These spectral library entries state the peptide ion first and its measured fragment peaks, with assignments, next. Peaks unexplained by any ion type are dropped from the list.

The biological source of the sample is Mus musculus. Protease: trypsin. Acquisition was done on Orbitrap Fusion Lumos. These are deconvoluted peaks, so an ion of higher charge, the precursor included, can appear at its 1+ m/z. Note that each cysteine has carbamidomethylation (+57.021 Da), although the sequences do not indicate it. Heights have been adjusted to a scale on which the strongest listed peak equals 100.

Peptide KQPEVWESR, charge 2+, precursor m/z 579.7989
175.118|2 y1
227.102|1 internal-PE
239.149|12 b2-H2O
240.133|12 b2-NH3
257.160|7 b2
262.150|4 y2
391.193|2 y3
577.272|5 y4
676.342|4 y5
805.383|2 y6
902.436|100 y7
1012.484|9 y8-H2O
1013.475|2 y8-NH3
1030.493|8 y8
1158.592|45 precursor
P(correct): 0.99

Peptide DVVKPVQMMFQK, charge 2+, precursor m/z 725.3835
129.102|40 y1-H2O
130.085|2 y1-NH3
147.112|6 y1
187.107|11 a2
215.102|31 b2
228.170|17 internal-VK
257.161|5 y2-H2O
258.144|5 y2-NH3
275.172|4 y2
314.171|7 b3
325.186|3 internal-PVQ
422.240|5 y3
456.225|3 y7 2+
504.753|4 y8 2+
553.282|3 y4
560.285|2 y9-NH3 2+
587.264|4 internal-PVQMM
618.335|3 y10 2+
684.320|4 y5
716.867|3 precursor-NH3 2+
812.383|6 y6
991.479|8 y8-NH3
1008.500|100 y8
1028.526|7 b9
1119.570|3 y9-NH3
1136.595|39 y9
1175.594|3 b10
1235.667|3 y10
1449.753|84 precursor
P(correct): 0.99

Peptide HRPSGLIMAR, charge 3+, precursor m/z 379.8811
110.071|19 H immonium
158.093|12 y1-NH3
175.119|45 y1
229.130|17 y2-NH3
246.156|88 y2
277.141|17 b2-NH3
294.169|10 b2
324.683|14 b6 2+
360.171|6 y3-NH3
377.197|100 y3
490.282|52 y4
507.280|7 a5
535.276|66 b5
603.363|5 y5
620.364|81 a6
631.332|6 b6-NH3
648.359|53 b6
660.392|9 y6
747.422|6 y7
761.437|6 b7
1000.573|20 y9
1137.632|40 precursor
P(correct): 0.99

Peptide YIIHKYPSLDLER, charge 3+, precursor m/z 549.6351
136.076|20 Y immonium
175.119|12 y1
201.122|6 internal-SL
249.160|29 a2
251.150|10 internal-IH
266.160|5 internal-HK
277.155|11 b2
417.249|6 y3
532.276|22 y4
542.312|8 internal-IHKY
645.359|6 y5
676.868|4 y11-H2O 2+
732.391|13 y6
829.443|42 y7
992.505|23 y8
1097.616|100 b9-H2O
1120.597|18 y9
1257.661|34 y10
1370.744|24 y11
P(correct): 0.99